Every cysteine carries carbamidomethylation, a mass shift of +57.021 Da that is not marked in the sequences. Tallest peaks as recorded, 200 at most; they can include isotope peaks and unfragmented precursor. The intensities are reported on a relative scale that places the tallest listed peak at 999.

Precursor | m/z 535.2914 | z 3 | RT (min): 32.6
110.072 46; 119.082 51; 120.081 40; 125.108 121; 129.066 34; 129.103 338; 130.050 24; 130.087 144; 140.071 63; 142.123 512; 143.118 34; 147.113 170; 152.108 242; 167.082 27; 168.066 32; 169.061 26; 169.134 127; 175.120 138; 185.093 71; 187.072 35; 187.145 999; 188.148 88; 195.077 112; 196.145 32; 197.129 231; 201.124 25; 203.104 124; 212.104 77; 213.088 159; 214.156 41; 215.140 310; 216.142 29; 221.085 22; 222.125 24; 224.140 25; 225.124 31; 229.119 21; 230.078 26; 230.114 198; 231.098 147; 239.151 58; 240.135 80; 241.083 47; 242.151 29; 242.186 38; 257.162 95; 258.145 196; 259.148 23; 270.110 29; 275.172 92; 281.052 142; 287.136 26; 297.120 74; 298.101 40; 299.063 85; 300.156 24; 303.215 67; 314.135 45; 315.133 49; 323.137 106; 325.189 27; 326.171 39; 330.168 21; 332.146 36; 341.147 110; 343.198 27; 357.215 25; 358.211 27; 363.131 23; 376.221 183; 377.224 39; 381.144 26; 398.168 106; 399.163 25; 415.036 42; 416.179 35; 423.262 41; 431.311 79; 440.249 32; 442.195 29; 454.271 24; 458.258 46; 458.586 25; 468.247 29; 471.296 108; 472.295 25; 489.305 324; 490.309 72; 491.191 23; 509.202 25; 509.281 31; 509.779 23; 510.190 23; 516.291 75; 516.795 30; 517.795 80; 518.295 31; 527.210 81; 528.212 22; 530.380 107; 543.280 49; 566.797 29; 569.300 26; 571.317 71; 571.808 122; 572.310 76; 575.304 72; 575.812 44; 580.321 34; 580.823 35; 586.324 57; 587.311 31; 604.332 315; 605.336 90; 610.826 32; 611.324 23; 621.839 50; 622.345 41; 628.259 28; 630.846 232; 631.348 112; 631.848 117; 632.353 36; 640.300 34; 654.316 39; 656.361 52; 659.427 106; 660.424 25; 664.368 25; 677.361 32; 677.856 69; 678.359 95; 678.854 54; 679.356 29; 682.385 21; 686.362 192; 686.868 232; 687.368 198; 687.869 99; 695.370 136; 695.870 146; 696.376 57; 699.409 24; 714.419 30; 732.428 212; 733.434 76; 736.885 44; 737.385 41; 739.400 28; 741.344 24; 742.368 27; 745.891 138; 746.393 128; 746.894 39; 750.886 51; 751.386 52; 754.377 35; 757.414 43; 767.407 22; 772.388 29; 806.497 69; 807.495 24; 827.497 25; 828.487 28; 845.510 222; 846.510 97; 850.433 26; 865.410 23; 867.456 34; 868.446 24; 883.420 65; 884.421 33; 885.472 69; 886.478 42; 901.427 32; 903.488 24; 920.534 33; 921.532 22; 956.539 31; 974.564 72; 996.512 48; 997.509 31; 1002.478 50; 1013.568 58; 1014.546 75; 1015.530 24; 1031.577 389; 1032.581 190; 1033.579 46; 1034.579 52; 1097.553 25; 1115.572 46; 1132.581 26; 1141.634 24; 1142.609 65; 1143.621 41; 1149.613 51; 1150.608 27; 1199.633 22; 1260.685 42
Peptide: LTETQGELKDLTQK, 99%
Calculated mass: 1602.8465 Da | Precursor error: +3.7 ppm | Share of listed intensity explained: 63% | Backbone bonds with an ion: 13 of 13 | Source protein: Small kinetochore-associated protein (KNSTRN, Q9Y448) | Order taken from the database: none
Ions assigned:
129.103 → y1-18
130.087 → y1-17
147.113 → y1
169.061 → int. GE-18
187.072 → int. GE
187.145 → a2
188.148 → a2 iso1
197.129 → b2-18
201.124 → int. DL-28
203.104 → int. TE-28
212.104 → int. TQ-18
213.088 → int. TE-18
215.140 → b2
216.142 → b2 iso1
229.119 → int. DL
230.114 → int. TQ
231.098 → int. TE
242.186 → int. LK
257.162 → y2-18
258.145 → y2-17
259.148 → y2-17 iso1
275.172 → y2
287.136 → int. TQG
297.120 → int. QGE-18
300.156 → int. GEL
314.135 → int. TET-18
315.133 → int. QGE
325.189 → int. LTQ-18
326.171 → b3-18
330.168 → int. DLT
332.146 → int. TET
343.198 → int. LTQ
357.215 → int. LKD
358.211 → y3-18
376.221 → y3
377.224 → y3 iso1
416.179 → int. ETQG
423.262 → y7^2+
471.296 → y4-18
472.295 → y4-18 iso1
489.305 → y4
490.309 → y4 iso1
516.291 → y9^2+
516.795 → y9^2+ iso1
571.317 → y10-18^2+
571.808 → y10-17^2+
572.310 → y10-17^2+ iso1
580.321 → y10^2+
580.823 → y10^2+ iso1
586.324 → y5-18
587.311 → y5-17
604.332 → y5
605.336 → y5 iso1
621.839 → y11-18^2+
622.345 → y11-18^2+ iso1
630.846 → y11^2+
631.348 → y11^2+ iso1
631.848 → y11^2+ iso2
632.353 → y11^2+ iso3
686.362 → y12-18^2+
686.868 → y12-18^2+ iso1
687.368 → y12-18^2+ iso2
687.869 → y12-18^2+ iso3
695.370 → y12^2+
695.870 → y12^2+ iso1
696.376 → y12^2+ iso2
714.419 → y6-18
732.428 → y6
733.434 → y6 iso1
736.885 → y13-18^2+
737.385 → y13-18^2+ iso1
741.344 → b7-18
745.891 → y13^2+
746.393 → y13^2+ iso1
746.894 → y13^2+ iso2
827.497 → y7-18
828.487 → y7-17
845.510 → y7
846.510 → y7 iso1
956.539 → y8-18
974.564 → y8
1013.568 → y9-18
1014.546 → y9-17
1031.577 → y9
1032.581 → y9 iso1
1033.579 → y9 iso2
1034.579 → y9 iso3
1097.553 → b10-18
1115.572 → b10
1141.634 → y10-18
1142.609 → y10-17
1143.621 → y10-17 iso1
1260.685 → y11

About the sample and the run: Material from Homo sapiens was analysed. For digestion, trypsin was used. Method used for fragmentation: HCD.